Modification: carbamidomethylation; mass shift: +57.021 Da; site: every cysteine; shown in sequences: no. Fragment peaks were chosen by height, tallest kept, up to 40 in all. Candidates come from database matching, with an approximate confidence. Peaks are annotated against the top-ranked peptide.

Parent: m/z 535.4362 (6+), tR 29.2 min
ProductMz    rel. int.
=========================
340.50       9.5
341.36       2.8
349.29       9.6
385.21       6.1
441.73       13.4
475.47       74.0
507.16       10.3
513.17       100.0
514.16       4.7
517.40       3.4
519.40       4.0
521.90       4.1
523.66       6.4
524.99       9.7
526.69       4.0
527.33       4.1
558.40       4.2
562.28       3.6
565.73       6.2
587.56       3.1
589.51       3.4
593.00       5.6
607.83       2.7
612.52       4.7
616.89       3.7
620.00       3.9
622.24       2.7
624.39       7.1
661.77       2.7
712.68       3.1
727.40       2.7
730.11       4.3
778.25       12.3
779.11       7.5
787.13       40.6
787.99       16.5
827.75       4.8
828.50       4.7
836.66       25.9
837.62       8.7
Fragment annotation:
349.29 → y5++
513.17 → y13+++
787.13 → b13++
524.99 → b13+++
836.66 → b14++
507.16 → y13-H2O+++
778.25 → b13-H2O++ or b13-NH3++
Potential peptides:
- TFHPDM[Oxidation]EIKVEDNVLTVARPSDQKEHR (fairly high)
Matched intensity: 46%
Cleavages seen: 3 of 26
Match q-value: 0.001
Organism: Bacillus subtilis
Observed mass: 3206.574 Da
Residues the ladder does not order: T1-N13, L15-D22, Q23-R27

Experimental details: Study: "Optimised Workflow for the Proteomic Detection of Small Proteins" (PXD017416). Sample organism: Bacillus subtilis subsp. subtilis str. 168. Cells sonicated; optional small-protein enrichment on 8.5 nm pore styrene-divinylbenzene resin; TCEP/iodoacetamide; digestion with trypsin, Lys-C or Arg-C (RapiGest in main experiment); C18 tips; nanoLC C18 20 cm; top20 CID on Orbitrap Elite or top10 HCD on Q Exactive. Peptides were produced with trypsin as the protease. The method of fragmentation was CID. MS2 resolution: low (0.5 m/z tolerance).